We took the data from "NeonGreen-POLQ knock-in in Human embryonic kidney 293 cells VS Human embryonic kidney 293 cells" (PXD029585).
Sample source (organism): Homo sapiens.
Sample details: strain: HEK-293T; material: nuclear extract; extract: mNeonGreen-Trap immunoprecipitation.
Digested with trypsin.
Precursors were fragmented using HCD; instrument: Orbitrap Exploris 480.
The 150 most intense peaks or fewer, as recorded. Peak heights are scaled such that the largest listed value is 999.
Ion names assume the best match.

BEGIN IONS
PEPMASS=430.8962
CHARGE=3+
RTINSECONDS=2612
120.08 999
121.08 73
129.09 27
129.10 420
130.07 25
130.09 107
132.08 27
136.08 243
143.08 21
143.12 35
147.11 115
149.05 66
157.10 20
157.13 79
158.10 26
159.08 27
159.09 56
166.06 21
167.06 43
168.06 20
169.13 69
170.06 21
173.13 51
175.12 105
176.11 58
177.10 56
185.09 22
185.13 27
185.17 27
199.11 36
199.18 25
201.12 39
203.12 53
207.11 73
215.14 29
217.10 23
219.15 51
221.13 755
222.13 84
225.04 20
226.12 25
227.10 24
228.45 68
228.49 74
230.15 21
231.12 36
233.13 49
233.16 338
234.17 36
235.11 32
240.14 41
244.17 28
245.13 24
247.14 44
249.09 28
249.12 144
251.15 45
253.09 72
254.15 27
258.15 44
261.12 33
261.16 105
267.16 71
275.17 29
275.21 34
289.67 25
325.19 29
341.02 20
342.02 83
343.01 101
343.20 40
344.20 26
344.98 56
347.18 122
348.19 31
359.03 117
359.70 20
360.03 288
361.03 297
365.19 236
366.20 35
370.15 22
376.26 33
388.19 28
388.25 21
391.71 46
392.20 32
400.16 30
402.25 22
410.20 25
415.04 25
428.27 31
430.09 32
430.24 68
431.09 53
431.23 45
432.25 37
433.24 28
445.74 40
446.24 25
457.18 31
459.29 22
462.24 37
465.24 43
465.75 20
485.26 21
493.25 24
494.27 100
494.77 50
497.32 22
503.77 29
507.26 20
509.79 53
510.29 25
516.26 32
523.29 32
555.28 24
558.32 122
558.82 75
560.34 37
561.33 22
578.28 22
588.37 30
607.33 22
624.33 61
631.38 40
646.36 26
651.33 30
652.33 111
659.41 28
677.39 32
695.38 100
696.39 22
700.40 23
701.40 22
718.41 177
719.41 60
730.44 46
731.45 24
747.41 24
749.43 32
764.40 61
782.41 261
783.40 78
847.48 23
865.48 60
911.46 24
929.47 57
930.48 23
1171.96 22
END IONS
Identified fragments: 147.11 y1 +K, 275.21 y2 +K, 376.26 y3 +T, 523.29 y4 +M[+15.9949], 624.33 y5 +T, 695.38 y6 +A, 348.19 y6 2+, 782.41 y7 +S, 391.71 y7 2+, 929.47 y8 +F, 465.24 y8 2+, 249.12 b2 +TF, 129.10 y1-H2O, 130.09 y1-NH3, 459.29 y4-CH4SO, 560.34 y5-CH4SO, 631.38 y6-CH4SO, 718.41 y7-CH4SO, 764.40 y7-H2O, 865.48 y8-CH4SO, 911.46 y8-H2O, 433.24 y8-CH4SO 2+, 231.12 b2-H2O, 344.20 b3-H2O, 221.13 a2, 120.08 immonium F, 121.08 immonium F isotope, 222.13 a2 isotope, 719.41 y7-CH4SO isotope, 783.40 y7 isotope, 930.48 y8 isotope
Proposed sequence: TFLFSATM[+15.9949]TKK, probability 99%
Calculated mass: 1289.6690 Da
Mass error: -1.7 ppm
Explained intensity: 40%
Species: Homo sapiens
Neutral mass: 1289.667 Da
Looks chimeric with: HINPVAASLIQK (3+), giving 251.15 b2, 275.17 y2, 365.19 b3, 388.25 y3, 462.24 b4, 588.37 y5, 659.41 y6, 730.44 y7